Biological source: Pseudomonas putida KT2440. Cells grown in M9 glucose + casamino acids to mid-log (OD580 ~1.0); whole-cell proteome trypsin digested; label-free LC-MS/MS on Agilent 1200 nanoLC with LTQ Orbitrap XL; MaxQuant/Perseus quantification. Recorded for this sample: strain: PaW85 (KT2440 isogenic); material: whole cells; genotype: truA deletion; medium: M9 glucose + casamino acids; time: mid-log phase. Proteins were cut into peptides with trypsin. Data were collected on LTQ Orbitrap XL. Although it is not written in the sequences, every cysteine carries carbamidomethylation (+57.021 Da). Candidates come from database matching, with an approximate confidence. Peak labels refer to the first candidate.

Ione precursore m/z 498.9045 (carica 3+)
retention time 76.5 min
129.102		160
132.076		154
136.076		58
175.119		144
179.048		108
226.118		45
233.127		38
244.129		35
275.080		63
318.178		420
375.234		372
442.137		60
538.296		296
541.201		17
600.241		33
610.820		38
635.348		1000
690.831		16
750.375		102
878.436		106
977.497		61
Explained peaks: 136.076 Y immonium, 175.119 y1, 244.129 int(DK), 275.080 b2, 318.178 y5^2+, 375.234 y3, 538.296 y4, 600.241 b5-NH3, 610.820 y10^2+, 635.348 y5, 690.831 y11^2+, 750.375 y6, 878.436 y7, 977.497 y8
Interpretation: NCDKVQDPYSLR 99%
Modifications: only the fixed ones | Monoisotopic mass: 1493.6933 Da | Mass error: -1.1 ppm | Share of listed intensity explained: 83% | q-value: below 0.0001 | Protein: Histidine ammonia-lyase (hutH, Q88CZ7) | Position in protein: 273-284 | Species: Pseudomonas putida